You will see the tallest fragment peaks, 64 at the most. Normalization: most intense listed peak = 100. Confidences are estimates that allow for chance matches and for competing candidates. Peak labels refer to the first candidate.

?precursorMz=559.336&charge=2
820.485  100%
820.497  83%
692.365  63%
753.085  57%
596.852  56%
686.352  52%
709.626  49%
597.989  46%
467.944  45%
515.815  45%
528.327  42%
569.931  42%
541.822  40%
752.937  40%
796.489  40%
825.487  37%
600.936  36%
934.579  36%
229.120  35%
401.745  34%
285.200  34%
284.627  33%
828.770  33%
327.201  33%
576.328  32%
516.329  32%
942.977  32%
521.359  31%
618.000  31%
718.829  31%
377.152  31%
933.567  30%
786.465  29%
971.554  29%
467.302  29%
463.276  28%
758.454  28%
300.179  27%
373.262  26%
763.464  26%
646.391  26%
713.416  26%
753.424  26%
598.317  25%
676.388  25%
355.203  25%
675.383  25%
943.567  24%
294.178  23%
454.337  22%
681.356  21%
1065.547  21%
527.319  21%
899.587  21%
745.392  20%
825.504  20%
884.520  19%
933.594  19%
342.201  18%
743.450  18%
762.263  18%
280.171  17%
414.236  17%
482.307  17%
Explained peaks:
* 294.178 = y2 +FK
* 763.464 = y6
* 820.497 = y7 +G
* 933.567 = y8 +L
* 515.815 = y9²⁺ +P
* 355.203 = b4
* 598.317 = b6 +KD
* 971.554 = b9 +LLF
* 401.745 = y7-H2O²⁺
* 280.171 = b3-H2O
* 327.201 = a4
Best hit: SPLGKDLLFK (0.99)
PTMs: none
Formula: C53H88N12O14
Calculated monoisotopic mass: 1116.6543 Da
Matched intensity: 18%
Bonds covered: 7 of 9
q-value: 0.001
From protein: Serotransferrin (Tf, Q921I1)
Measured neutral mass: 1116.657 Da
Order not fixed by the main ion series: K5-D6

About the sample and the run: The biological source of the sample is Mus musculus. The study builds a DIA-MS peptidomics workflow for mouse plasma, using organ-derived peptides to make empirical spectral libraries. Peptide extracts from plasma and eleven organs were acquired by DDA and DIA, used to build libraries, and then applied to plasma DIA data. Experimental condition: material: liver; extract: endogenous peptide extract. No enzymatic digestion preceded the measurement of these peptides. The peptides were measured on timsTOF HT.